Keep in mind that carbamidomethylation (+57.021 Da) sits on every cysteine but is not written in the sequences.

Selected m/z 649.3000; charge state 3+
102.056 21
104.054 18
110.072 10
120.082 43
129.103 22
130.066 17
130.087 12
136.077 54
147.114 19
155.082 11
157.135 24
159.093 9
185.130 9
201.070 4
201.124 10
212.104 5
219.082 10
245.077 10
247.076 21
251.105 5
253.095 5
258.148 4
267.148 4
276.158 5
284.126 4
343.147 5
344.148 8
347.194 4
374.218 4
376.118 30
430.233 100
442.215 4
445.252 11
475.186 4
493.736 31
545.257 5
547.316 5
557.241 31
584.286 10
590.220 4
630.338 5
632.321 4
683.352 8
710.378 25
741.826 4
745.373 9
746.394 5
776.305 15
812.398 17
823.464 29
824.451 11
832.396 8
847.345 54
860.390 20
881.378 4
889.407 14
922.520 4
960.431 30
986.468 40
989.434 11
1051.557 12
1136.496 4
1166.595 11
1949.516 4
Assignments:
imm. E: 102.056
imm. M: 104.054
y1-H2O: 129.103
y2-NH3++: 130.066
y1-NH3: 130.087
y1: 147.114
internal-PG: 155.082
internal-AI-CO: 157.135
imm. W: 159.093
internal-AI: 185.130
internal-PGG: 212.104
y2-H2O: 258.148
y2: 276.158
internal-PGE: 284.126
internal-PGGM: 343.147
y4: 430.233
internal-PGGMV: 442.215
y10++: 493.736
y5: 545.257
internal-PGGMVD: 557.241
b5: 590.220
b6: 776.305
y8: 832.396
b7: 847.345
y9: 889.407
b8: 960.431
y10: 986.468
Best match: KDCGEWAIPGGMVDPGEK
ID confidence: confident
Modifications: only the fixed ones
Elemental formula: C83H128N22O28S2
Error: +3.7 ppm
Backbone bonds with an ion: 10 of 17
Protein: ADP-ribose pyrophosphatase, mitochondrial (NUDT9, Q9BW91)
Location: 205-222
Taxon: Homo sapiens
Precursor neutral mass: 1944.878 Da
Order not fixed by the main ion series: K1-E5, G11-V13, P15-G16

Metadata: Origin (species): Homo sapiens. Sample conditions: strain: HMEC; material: cell line. For digestion, trypsin was used. Precursors were fragmented using HCD.